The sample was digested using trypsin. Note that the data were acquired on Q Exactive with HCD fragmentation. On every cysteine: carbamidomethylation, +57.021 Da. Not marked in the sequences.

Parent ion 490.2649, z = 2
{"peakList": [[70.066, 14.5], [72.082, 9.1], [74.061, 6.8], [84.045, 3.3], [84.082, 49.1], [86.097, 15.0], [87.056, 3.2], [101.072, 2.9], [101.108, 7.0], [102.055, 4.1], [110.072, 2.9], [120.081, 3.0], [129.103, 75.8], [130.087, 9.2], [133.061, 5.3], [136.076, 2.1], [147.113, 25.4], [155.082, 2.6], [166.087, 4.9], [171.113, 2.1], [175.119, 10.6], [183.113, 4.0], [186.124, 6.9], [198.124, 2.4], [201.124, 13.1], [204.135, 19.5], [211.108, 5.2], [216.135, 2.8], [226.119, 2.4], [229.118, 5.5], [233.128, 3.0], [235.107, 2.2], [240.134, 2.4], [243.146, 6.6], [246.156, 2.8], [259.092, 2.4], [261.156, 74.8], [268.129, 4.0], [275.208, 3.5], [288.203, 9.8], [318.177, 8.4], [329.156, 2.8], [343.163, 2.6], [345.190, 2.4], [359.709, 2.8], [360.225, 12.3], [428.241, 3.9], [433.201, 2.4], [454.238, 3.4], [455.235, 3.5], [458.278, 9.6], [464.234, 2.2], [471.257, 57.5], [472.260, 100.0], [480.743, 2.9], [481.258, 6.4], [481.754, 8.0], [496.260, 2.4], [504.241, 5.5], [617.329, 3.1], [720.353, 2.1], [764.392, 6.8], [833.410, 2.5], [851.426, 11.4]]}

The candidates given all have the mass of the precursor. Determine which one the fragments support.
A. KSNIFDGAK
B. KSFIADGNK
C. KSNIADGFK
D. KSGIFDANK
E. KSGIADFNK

Answer: B, KSFIADGNK. The counts of b and y ions that match are 5 for A, 10 for B, 5 for C, 6 for D and 6 for E.

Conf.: confident
Fragment ions:
129.103 → y1-H2O
261.156 → y2
84.082 → immonium K-NH3
147.113 → y1
86.097 → immonium L/I
851.426 → y8
458.278 → b4-H2O
130.087 → y1-NH3
318.177 → y3
481.754 → precursor-NH3++
101.108 → a1
764.392 → y7
243.146 → y2-H2O
481.258 → precursor-H2O++
504.241 → y5
87.056 → immonium N
617.329 → y6
120.081 → immonium F
216.135 → b2
833.410 → b8
198.124 → b2-H2O
433.201 → y4
345.190 → b3-H2O